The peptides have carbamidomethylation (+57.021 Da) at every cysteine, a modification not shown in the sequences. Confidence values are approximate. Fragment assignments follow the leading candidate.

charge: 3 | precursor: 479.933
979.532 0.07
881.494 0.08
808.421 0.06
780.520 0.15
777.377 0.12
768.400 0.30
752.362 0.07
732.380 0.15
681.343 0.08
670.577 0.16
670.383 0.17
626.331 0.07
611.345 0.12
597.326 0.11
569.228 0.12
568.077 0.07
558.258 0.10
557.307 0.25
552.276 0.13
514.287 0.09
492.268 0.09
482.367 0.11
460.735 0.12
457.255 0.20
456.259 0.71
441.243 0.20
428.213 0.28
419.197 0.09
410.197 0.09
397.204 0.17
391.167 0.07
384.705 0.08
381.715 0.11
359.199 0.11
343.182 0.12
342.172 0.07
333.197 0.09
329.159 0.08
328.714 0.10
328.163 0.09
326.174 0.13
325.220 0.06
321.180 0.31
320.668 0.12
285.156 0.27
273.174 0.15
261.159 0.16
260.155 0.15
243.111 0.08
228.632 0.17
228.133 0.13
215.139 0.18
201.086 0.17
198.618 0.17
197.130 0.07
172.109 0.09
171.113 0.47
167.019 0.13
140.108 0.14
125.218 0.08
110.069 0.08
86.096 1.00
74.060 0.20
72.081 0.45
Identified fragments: 359.199 = y3 +SPR, 456.259 = y4 +P, 228.632 = y4^2+, 557.307 = y5 +T, 670.383 = y6 +I, 171.113 = b2 +VA, 228.133 = b3 +G, 342.172 = b4 +N, 441.243 = b5 +V, 768.400 = b8 +QAQ, 881.494 = b9 +I, 979.532 = y9-H2O, 597.326 = y11-NH3^2+, 552.276 = b6-NH3, 197.130 = int. IT-H2O, 215.139 = int. IT, 243.111 = int. AGN, 328.163 = int. QAQ, 72.081 = imm V, 74.060 = imm T, 86.096 = imm L/I
Likeliest peptide: VAGNVQAQITPSPR
Probability correct: 99%
Modified residues: none
Formula: C61H104N20O20
Cleavages seen: 8 of 13
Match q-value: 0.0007
Neutral mass: 1436.777 Da

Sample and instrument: Peptides were produced with trypsin as the protease. Fragmentation used: CID.